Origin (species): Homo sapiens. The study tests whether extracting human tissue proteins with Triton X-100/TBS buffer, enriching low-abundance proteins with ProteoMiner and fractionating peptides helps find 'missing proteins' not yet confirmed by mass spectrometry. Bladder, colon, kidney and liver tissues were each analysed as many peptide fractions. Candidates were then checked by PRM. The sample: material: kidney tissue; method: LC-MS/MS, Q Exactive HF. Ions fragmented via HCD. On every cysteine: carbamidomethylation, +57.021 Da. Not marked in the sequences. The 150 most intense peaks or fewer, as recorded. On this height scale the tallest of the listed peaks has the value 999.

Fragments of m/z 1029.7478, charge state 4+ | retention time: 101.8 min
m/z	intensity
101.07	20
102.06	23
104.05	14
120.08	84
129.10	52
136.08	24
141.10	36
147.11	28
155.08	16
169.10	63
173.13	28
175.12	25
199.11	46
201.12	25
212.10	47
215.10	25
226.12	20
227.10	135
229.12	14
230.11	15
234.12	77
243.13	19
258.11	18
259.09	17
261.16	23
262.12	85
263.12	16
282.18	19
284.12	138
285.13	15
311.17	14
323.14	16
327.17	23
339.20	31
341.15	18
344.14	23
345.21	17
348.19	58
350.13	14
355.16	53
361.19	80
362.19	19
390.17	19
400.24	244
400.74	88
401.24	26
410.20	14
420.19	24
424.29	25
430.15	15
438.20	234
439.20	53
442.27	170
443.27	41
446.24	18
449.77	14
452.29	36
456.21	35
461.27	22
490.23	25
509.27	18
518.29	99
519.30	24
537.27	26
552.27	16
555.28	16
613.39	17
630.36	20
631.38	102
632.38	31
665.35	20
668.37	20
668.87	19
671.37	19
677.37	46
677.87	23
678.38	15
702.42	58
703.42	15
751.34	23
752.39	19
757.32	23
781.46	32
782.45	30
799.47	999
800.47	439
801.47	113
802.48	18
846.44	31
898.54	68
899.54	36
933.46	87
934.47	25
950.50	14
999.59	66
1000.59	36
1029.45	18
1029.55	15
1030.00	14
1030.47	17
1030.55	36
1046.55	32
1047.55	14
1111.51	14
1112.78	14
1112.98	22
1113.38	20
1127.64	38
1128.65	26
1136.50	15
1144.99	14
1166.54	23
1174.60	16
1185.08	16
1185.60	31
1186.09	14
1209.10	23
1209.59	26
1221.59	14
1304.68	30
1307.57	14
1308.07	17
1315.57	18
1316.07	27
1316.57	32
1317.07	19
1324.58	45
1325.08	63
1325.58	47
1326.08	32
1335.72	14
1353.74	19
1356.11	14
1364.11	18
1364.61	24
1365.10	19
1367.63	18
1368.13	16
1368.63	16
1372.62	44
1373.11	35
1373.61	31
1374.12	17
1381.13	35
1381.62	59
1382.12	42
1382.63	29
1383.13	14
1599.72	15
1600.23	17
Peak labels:
| m/z | ion |
|---|---|
| 147.11 | y1 +K |
| 261.16 | y2 +N |
| 348.19 | y3 +S |
| 461.27 | y4 +L |
| 518.29 | y5 +G |
| 631.38 | y6 +L |
| 702.42 | y7 +A |
| 799.47 | y8 +P |
| 400.24 | y8^2 |
| 898.54 | y9 +V |
| 449.77 | y9^2 |
| 999.59 | y10 +T |
| 1127.64 | y12 +GA |
| 1353.74 | y14 +PE |
| 677.37 | y14^2 |
| 490.23 | b4 |
| 129.10 | y1-18 |
| 781.46 | y8-18 |
| 782.45 | y8-17 |
| 1335.72 | y14-18 |
| 668.37 | y14-18^2 |
| 141.10 | int PA-28 |
| 169.10 | int PA |
| 173.13 | int SL-28 |
| 199.11 | int PE-28 |
| 201.12 | int SL |
| 212.10 | int GAT-18 |
| 227.10 | int PE |
| 229.12 | int VE |
| 230.11 | int GAT |
| 234.12 | int NF-28 |
| 258.11 | int EGA |
| 262.12 | int NF |
| 282.18 | int PAL |
| 284.12 | int PEG |
| 339.20 | int PALG |
| 355.16 | int PEGA |
| 452.29 | int PALGL |
| 456.21 | int PEGAT |
| 555.28 | int PEGATV |
| 101.07 | imm. Q |
| 102.06 | imm. E |
| 120.08 | imm. F |
| 263.12 | int NF iso1 |
| 285.13 | int PEG iso1 |
| 400.74 | y8^2 iso1 |
| 401.24 | y8^2 iso2 |
| 519.30 | y5 iso1 |
| 632.38 | y6 iso1 |
| 668.87 | y14-18^2 iso1 |
| 677.87 | y14^2 iso1 |
| 678.38 | y14^2 iso2 |
| 703.42 | y7 iso1 |
| 800.47 | y8 iso1 |
| 801.47 | y8 iso2 |
| 802.48 | y8 iso3 |
| 899.54 | y9 iso1 |
| 1000.59 | y10 iso1 |
| 1128.65 | y12 iso1 |
Top candidate: FVENFCAITGQSLNHVLCNQDSDLPEGATVPALGLSNK (confidence 0.90)
Mods: only the fixed ones
Theoretical neutral mass: 4114.9728 Da
Share of listed intensity explained: 61%
Protein: Elongator complex protein 2 (ELP2, Q6IA86)
Protein's organism: Homo sapiens
Observed mass: 4114.962 Da
Residues whose order the peaks leave open: F1-N4, F5-L24, P25-E26, G27-A28